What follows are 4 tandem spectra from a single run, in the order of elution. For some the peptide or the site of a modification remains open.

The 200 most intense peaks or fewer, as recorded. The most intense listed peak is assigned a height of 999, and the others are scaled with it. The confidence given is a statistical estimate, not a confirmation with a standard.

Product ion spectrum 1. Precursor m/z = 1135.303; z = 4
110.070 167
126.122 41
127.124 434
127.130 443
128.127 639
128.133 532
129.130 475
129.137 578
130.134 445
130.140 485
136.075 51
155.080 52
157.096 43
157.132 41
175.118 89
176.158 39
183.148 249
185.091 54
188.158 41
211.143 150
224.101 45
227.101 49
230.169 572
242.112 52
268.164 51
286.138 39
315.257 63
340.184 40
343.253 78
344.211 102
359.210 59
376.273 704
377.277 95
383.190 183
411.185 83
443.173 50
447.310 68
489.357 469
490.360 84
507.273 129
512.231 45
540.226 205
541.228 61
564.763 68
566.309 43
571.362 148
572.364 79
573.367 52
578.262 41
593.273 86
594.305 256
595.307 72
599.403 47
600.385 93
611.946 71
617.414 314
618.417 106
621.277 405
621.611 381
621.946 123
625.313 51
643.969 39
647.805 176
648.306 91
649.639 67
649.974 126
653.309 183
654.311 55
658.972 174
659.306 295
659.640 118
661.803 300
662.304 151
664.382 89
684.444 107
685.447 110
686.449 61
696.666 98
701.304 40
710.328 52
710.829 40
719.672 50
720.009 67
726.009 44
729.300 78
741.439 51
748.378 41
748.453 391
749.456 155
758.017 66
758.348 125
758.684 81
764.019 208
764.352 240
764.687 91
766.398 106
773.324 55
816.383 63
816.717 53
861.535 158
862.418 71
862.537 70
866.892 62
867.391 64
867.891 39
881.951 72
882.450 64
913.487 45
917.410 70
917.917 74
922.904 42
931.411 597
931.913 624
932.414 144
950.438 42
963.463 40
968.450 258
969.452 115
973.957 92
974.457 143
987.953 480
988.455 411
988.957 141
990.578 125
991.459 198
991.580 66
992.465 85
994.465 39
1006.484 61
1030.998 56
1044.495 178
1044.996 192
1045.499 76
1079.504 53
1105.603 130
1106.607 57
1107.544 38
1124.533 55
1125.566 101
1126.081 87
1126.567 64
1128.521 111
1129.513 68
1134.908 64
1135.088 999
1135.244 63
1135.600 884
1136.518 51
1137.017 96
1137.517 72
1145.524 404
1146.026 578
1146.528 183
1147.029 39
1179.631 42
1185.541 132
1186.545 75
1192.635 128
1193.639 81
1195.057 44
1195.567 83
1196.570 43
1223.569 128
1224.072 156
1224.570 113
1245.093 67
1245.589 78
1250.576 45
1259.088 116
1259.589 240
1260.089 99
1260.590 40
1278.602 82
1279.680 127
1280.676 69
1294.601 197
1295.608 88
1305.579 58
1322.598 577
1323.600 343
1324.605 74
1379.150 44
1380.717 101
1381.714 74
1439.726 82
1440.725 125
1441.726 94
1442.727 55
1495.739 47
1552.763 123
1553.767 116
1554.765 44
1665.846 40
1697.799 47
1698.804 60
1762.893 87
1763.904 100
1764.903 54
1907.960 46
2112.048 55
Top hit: [TMT6plex]-NYSPGNEHGHPPSEEIISDVGAIGSPLGDTSSDELMQLK[TMT6plex] as its M+2 isotope, 99%
Mods: a TMT 6/10/11-plex tag on the N-terminus and a TMT 6/10/11-plex tag on K39
Elemental formula: C189[13C]8H309N49[15N]2O69S
Monoisotopic mass: 4535.2168 Da
Matched peaks: 376.273 -> y1; 489.357 -> y2; 617.414 -> y3; 748.453 -> y4; 861.535 -> y5; 990.578 -> y6; 1105.603 -> y7; 1192.635 -> y8; 1380.717 -> y10; 1495.739 -> y11; 1552.763 -> y12; 1665.846 -> y13; 1762.893 -> y14; 881.951 -> y14(2+); 344.211 -> b1; 507.273 -> b2; 594.305 -> b3; 748.378 -> b5; 862.418 -> b6; 991.459 -> b7; 1128.521 -> b8; 564.763 -> b8(2+); 1185.541 -> b9; 593.273 -> b9(2+); 1322.598 -> b10; 661.803 -> b10(2+); 710.328 -> b11(2+); 866.892 -> b14(2+); 578.262 -> b14(3+); 931.411 -> b15(2+); 621.277 -> b15(3+); 987.953 -> b16(2+); 658.972 -> b16(3+); 1044.495 -> b17(2+); 696.666 -> b17(3+); 1145.524 -> b19(2+); 764.019 -> b19(3+); 1195.057 -> b20(2+); 1223.569 -> b21(2+); 1259.088 -> b22(2+); 599.403 -> y3-H2O; 600.385 -> y3-NH3; 1305.579 -> b10-NH3; 922.904 -> b15-NH3(2+); 1079.504 -> b18-NH3(2+); 1137.017 -> b19-NH3(2+); 1250.576 -> b22-NH3(2+); 1379.150 -> b25-NH3(2+); 566.309 -> a3; 963.463 -> a7; 1294.601 -> a10; 155.080 -> int. PG; 157.096 -> int. VG; 183.148 -> int. PL-CO; 185.091 -> int. SP; 211.143 -> int. PL; 224.101 -> int. SPG-H2O; 242.112 -> int. SPG; 268.164 -> int. PLG; 286.138 -> int. LGD; 383.190 -> int. PLGD; 411.185 -> int. PPSE; 443.173 -> int. PSEE; 540.226 -> int. PPSEE; 653.309 -> int. PPSEEI; 110.070 -> imm(H); 136.075 -> imm(Y); 230.169 -> tag ion; 126.122 -> tag reporter; 127.124 -> tag reporter; 127.130 -> tag reporter; 128.127 -> tag reporter; 128.133 -> tag reporter; 129.130 -> tag reporter; 129.137 -> tag reporter; 130.134 -> tag reporter; 130.140 -> tag reporter; 377.277 -> y1+i; 490.360 -> y2+i; 541.228 -> int. PPSEE+i; 595.307 -> b3+i; 618.417 -> y3+i; 621.611 -> b15(3+)+i; 621.946 -> b15(3+)+2i; 654.311 -> int. PPSEEI+i; 659.306 -> b16(3+)+i; 659.640 -> b16(3+)+2i; 662.304 -> b10(2+)+i; 710.829 -> b11(2+)+i; 749.456 -> y4+i; 764.352 -> b19(3+)+i; 764.687 -> b19(3+)+2i; 862.537 -> y5+i; 867.391 -> b14(2+)+i; 867.891 -> b14(2+)+2i; 882.450 -> y14(2+)+i; 931.913 -> b15(2+)+i; 932.414 -> b15(2+)+2i; 988.455 -> b16(2+)+i; 988.957 -> b16(2+)+2i; 991.580 -> y6+i; 992.465 -> b7+i; 1044.996 -> b17(2+)+i; 1045.499 -> b17(2+)+2i; 1106.607 -> y7+i; 1137.517 -> b19-NH3(2+)+i; 1146.026 -> b19(2+)+i; 1146.528 -> b19(2+)+2i; 1147.029 -> b19(2+)+3i; 1186.545 -> b9+i; 1193.639 -> y8+i; 1195.567 -> b20(2+)+i; 1224.072 -> b21(2+)+i; 1224.570 -> b21(2+)+2i; 1259.589 -> b22(2+)+i; 1260.089 -> b22(2+)+2i; 1260.590 -> b22(2+)+3i; 1295.608 -> a10+i; 1323.600 -> b10+i; 1324.605 -> b10+2i; 1381.714 -> y10+i; 1553.767 -> y12+i; 1554.765 -> y12+2i; 1763.904 -> y14+i; 1764.903 -> y14+2i

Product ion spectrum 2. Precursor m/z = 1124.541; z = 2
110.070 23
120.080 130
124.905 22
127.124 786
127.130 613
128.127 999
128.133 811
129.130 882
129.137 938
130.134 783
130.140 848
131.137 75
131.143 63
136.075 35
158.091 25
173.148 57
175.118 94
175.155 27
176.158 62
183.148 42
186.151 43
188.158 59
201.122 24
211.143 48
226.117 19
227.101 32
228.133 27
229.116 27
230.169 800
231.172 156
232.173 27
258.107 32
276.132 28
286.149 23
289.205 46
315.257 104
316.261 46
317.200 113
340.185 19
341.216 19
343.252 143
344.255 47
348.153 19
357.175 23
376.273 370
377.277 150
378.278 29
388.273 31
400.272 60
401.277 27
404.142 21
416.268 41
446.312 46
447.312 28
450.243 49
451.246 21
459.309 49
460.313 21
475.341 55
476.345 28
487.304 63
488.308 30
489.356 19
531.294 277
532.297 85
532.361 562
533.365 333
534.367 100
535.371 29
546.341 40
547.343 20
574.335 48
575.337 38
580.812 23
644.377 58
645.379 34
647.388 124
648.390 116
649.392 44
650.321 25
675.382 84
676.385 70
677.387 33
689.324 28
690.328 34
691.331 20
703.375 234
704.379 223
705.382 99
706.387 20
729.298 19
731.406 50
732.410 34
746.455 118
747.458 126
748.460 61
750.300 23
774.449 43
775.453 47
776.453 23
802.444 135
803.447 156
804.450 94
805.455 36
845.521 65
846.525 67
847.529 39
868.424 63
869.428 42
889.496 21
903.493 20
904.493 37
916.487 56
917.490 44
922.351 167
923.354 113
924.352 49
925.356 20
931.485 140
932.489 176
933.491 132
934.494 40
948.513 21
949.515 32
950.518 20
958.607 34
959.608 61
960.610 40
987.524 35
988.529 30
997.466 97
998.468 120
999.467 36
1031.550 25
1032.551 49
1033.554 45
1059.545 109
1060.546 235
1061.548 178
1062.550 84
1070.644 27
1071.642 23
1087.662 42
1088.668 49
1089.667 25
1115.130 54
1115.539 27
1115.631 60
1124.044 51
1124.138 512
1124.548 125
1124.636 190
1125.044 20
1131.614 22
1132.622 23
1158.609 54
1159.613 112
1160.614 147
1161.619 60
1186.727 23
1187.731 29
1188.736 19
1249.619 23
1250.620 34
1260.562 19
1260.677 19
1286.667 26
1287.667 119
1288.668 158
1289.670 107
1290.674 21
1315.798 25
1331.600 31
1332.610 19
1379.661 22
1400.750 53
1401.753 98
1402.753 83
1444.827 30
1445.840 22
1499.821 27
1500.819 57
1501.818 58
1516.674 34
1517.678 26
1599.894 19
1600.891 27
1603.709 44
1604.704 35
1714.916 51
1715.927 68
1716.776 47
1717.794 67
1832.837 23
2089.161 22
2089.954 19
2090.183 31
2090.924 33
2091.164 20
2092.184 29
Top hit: [TMT6plex]-SVDLSGQAFDEAFAEFQR as its M+2 isotope, 45%; or [TMT6plex]-SVDLSGQ[Deamidated]AFDEAFAEFQR as its M+1 isotope, 40%
The 1 Da shift has two readings: isotope or deamidation.
Matched peaks (best match): 175.118 -> y1; 450.243 -> y3; 650.321 -> y5; 868.424 -> y7; 997.466 -> y8; 317.200 -> b1; 416.268 -> b2; 531.294 -> b3; 644.377 -> b4; 731.406 -> b5; 916.487 -> b7; 987.524 -> b8; 1249.619 -> b10; 158.091 -> y1-NH3; 286.149 -> y2-NH3; 289.205 -> a1; 388.273 -> a2; 120.080 -> imm(F); 230.169 -> tag ion; 127.124 -> tag reporter; 127.130 -> tag reporter; 128.127 -> tag reporter; 128.133 -> tag reporter; 129.130 -> tag reporter; 129.137 -> tag reporter; 130.134 -> tag reporter; 130.140 -> tag reporter; 131.137 -> tag reporter; 131.143 -> tag reporter; 231.172 -> tag ion+i; 232.173 -> tag ion+2i; 451.246 -> y3+i; 532.297 -> b3+i; 645.379 -> b4+i; 732.410 -> b5+i; 869.428 -> y7+i; 917.490 -> b7+i; 988.529 -> b8+i; 998.468 -> y8+i; 999.467 -> y8+2i; 1250.620 -> b10+i

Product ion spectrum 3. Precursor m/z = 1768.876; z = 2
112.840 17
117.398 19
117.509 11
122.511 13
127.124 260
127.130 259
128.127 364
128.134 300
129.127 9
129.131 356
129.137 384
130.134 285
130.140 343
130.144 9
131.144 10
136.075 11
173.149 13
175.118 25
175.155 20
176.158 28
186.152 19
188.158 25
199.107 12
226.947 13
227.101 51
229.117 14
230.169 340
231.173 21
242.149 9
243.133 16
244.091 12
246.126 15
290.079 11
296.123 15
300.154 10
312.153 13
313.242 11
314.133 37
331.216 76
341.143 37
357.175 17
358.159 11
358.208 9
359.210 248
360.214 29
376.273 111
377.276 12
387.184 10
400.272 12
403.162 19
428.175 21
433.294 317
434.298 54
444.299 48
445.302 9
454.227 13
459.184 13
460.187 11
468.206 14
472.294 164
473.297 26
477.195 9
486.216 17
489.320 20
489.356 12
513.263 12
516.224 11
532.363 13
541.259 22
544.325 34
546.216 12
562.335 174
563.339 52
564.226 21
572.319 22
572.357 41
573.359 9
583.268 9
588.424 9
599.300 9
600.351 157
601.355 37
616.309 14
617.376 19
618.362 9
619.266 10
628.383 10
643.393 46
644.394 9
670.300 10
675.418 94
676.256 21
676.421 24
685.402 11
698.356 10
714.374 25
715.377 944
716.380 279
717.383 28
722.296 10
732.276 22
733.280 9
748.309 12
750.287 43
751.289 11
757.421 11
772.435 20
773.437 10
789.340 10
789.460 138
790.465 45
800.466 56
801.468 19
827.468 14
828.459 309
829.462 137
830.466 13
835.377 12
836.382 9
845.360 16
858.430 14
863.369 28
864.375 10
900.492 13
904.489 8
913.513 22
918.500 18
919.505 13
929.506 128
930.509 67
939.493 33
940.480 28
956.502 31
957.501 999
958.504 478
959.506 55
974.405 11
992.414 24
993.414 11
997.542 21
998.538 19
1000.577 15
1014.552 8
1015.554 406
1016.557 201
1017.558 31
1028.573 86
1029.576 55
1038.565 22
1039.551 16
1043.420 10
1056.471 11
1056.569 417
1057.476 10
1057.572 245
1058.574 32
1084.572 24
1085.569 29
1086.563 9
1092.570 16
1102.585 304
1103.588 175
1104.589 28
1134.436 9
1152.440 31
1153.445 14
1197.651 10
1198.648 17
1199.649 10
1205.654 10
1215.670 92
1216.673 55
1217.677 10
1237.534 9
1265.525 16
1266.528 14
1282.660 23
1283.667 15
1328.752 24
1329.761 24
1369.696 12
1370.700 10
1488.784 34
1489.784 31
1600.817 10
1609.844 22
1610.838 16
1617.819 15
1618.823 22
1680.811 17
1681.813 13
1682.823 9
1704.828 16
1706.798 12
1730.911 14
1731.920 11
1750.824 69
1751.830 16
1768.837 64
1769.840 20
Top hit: [TMT6plex]-ELQDIEVPESYSGELEC[Carbamidomethyl]IISPENIEGK[TMT6plex] as its M+1 isotope, 99%
Mods: a TMT 6/10/11-plex tag on the N-terminus, carbamidomethylation on C17 and a TMT 6/10/11-plex tag on K27
Elemental formula: C148[13C]8H249N33[15N]2O55S
Monoisotopic mass: 3534.7693 Da
Matched peaks: 376.273 -> y1; 433.294 -> y2; 562.335 -> y3; 675.418 -> y4; 789.460 -> y5; 918.500 -> y6; 1015.554 -> y7; 1102.585 -> y8; 1215.670 -> y9; 1328.752 -> y10; 1488.784 -> y11; 1617.819 -> y12; 1730.911 -> y13; 359.210 -> b1; 472.294 -> b2; 600.351 -> b3; 715.377 -> b4; 828.459 -> b5; 957.501 -> b6; 1056.569 -> b7; 1282.660 -> b9; 1369.696 -> b10; 544.325 -> y3-H2O; 772.435 -> y5-NH3; 900.492 -> y6-H2O; 997.542 -> y7-H2O; 1084.572 -> y8-H2O; 1085.569 -> y8-NH3; 1197.651 -> y9-H2O; 1198.648 -> y9-NH3; 698.356 -> b4-NH3; 939.493 -> b6-H2O; 940.480 -> b6-NH3; 1038.565 -> b7-H2O; 1039.551 -> b7-NH3; 331.216 -> a1; 444.299 -> a2; 572.357 -> a3; 800.466 -> a5; 929.506 -> a6; 1028.573 -> a7; 199.107 -> int. PE-CO; 227.101 -> int. PE; 229.117 -> int. DI; 242.149 -> int. LQ; 243.133 -> int. IE; 244.091 -> int. QD; 290.079 -> int. EC[Carbamidomethyl]; 296.123 -> int. PES-H2O; 300.154 -> int. GEL; 314.133 -> int. PES; 341.143 -> int. PEN; 357.175 -> int. LQD; 358.159 -> int. DIE; 387.184 -> int. SGEL; 403.162 -> int. LEC[Carbamidomethyl]; 428.175 -> int. SPEN; 454.227 -> int. PENI; 477.195 -> int. PESY; 486.216 -> int. QDIE; 564.226 -> int. PESYS; 583.268 -> int. PENIE; 136.075 -> imm(Y); 230.169 -> tag ion; 127.124 -> tag reporter; 127.130 -> tag reporter; 128.127 -> tag reporter; 128.134 -> tag reporter; 129.127 -> tag reporter; 129.131 -> tag reporter; 129.137 -> tag reporter; 130.134 -> tag reporter; 130.140 -> tag reporter; 130.144 -> tag reporter; 131.144 -> tag reporter; 231.173 -> tag ion+i; 360.214 -> b1+i; 377.276 -> y1+i; 434.298 -> y2+i; 445.302 -> a2+i; 473.297 -> b2+i; 563.339 -> y3+i; 573.359 -> a3+i; 601.355 -> b3+i; 676.421 -> y4+i; 716.380 -> b4+i; 717.383 -> b4+2i; 773.437 -> y5-NH3+i; 790.465 -> y5+i; 801.468 -> a5+i; 829.462 -> b5+i; 830.466 -> b5+2i; 919.505 -> y6+i; 930.509 -> a6+i; 958.504 -> b6+i; 959.506 -> b6+2i; 998.538 -> y7-H2O+i; 1016.557 -> y7+i; 1017.558 -> y7+2i; 1029.576 -> a7+i; 1057.572 -> b7+i; 1058.574 -> b7+2i; 1086.563 -> y8-NH3+i; 1103.588 -> y8+i; 1104.589 -> y8+2i; 1199.649 -> y9-NH3+i; 1216.673 -> y9+i; 1217.677 -> y9+2i; 1283.667 -> b9+i; 1329.761 -> y10+i; 1370.700 -> b10+i; 1489.784 -> y11+i; 1618.823 -> y12+i; 1731.920 -> y13+i

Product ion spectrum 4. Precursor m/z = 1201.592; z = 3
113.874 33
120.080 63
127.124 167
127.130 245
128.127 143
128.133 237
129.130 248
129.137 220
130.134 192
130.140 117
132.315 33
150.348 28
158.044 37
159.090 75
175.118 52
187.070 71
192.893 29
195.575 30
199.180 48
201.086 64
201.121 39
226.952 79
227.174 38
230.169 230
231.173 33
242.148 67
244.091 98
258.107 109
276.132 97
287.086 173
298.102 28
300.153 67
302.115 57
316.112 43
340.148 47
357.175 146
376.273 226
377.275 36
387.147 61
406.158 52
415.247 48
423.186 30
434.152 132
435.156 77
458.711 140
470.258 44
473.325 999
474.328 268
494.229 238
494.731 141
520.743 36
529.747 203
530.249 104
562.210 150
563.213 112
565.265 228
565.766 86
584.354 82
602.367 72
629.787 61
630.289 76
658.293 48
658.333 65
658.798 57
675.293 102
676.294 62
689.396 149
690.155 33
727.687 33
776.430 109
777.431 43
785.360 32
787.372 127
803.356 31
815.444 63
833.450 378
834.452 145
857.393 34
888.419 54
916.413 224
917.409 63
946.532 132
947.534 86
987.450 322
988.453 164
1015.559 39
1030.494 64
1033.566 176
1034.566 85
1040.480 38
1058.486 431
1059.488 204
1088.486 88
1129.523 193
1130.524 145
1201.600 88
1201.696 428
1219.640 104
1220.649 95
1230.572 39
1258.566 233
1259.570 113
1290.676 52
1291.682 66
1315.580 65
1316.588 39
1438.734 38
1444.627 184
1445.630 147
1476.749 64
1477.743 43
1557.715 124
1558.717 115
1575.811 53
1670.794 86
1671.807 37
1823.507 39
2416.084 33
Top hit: [TMT6plex]-GQGGEEEAAAEGELLQDIVGEAWSLGSSEPK[TMT6plex] as its M+1 isotope, 98%
Mods: a TMT 6/10/11-plex tag on the N-terminus and a TMT 6/10/11-plex tag on K31
Elemental formula: C149[13C]8H247N37[15N]2O57
Monoisotopic mass: 3600.7837 Da
Matched peaks: 376.273 -> y1; 473.325 -> y2; 602.367 -> y3; 689.396 -> y4; 776.430 -> y5; 833.450 -> y6; 946.532 -> y7; 1033.566 -> y8; 1219.640 -> y9; 1290.676 -> y10; 1476.749 -> y12; 1575.811 -> y13; 415.247 -> b2; 658.333 -> b5; 787.372 -> b6; 916.413 -> b7; 987.450 -> b8; 1058.486 -> b9; 1129.523 -> b10; 1258.566 -> b11; 1315.580 -> b12; 1444.627 -> b13; 1557.715 -> b14; 1670.794 -> b15; 584.354 -> y3-H2O; 815.444 -> y6-H2O; 1015.559 -> y8-H2O; 1040.480 -> b9-H2O; 888.419 -> a7; 1030.494 -> a9; 1230.572 -> a11; 187.070 -> int. GE; 199.180 -> int. LL-CO; 201.086 -> int. EA; 201.121 -> int. SL; 227.174 -> int. LL; 242.148 -> int. LQ; 244.091 -> int. QD; 258.107 -> int. AEG; 298.102 -> int. GEE-H2O; 300.153 -> int. GEL; 316.112 -> int. GEE; 357.175 -> int. LQD; 387.147 -> int. AEGE; 470.258 -> int. LLQD; 159.090 -> imm(W); 230.169 -> tag ion; 127.124 -> tag reporter; 127.130 -> tag reporter; 128.127 -> tag reporter; 128.133 -> tag reporter; 129.130 -> tag reporter; 129.137 -> tag reporter; 130.134 -> tag reporter; 130.140 -> tag reporter; 231.173 -> tag ion+i; 377.275 -> y1+i; 474.328 -> y2+i; 777.431 -> y5+i; 834.452 -> y6+i; 917.409 -> b7+i; 947.534 -> y7+i; 988.453 -> b8+i; 1034.566 -> y8+i; 1059.488 -> b9+i; 1130.524 -> b10+i; 1220.649 -> y9+i; 1259.570 -> b11+i; 1291.682 -> y10+i; 1316.588 -> b12+i; 1445.630 -> b13+i; 1477.743 -> y12+i; 1558.717 -> b14+i; 1671.807 -> b15+i

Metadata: The enzyme used for digestion was trypsin. Peptides were fragmented with HCD.